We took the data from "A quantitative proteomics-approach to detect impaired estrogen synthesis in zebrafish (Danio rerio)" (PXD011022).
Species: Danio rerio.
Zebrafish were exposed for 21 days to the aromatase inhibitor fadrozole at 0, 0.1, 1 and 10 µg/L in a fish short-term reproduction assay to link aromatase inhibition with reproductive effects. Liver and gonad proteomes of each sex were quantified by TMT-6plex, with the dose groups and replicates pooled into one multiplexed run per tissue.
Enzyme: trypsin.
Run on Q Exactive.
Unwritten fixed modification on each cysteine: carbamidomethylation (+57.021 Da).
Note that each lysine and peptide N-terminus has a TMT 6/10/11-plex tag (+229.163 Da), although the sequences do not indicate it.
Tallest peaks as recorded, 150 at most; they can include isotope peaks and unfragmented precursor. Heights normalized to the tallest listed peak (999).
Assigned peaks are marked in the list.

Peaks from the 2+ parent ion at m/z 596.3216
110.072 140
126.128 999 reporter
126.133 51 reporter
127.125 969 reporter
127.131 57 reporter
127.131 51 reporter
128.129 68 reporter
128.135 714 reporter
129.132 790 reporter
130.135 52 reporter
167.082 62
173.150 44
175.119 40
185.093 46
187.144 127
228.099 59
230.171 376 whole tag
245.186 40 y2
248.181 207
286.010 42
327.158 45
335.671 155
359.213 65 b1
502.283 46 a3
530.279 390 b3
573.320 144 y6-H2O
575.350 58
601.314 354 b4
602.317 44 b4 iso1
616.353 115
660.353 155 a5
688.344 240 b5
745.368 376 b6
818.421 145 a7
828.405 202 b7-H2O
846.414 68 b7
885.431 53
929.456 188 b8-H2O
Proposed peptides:
1. EGNASGTTLL [99%]
Calculated mass: 1190.6346 Da; Share of listed intensity explained: 85%; Bond coverage: 7 of 9; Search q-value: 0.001; Source protein: Elongation factor 1-alpha (eef1a, Q92005); Organism: Danio rerio; Cleavage: one end was not made by the enzyme; Stretches of unproven order: G2-N3